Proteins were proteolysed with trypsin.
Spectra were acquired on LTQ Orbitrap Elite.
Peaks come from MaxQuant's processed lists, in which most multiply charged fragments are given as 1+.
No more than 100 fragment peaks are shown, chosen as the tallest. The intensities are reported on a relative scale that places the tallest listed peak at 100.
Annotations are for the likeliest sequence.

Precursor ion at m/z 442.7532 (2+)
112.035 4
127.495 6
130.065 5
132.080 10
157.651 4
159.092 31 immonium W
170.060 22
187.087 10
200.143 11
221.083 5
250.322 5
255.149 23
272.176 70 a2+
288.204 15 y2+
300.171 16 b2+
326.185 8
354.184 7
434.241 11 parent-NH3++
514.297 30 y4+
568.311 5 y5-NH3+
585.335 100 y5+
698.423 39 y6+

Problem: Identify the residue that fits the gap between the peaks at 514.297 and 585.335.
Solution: The two peaks differ by 71.038; this matches alanine (A), residue mass 71.037.

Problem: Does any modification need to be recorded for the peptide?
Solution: No, none.

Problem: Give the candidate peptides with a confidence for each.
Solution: WIAPELR
Reliability: 0.98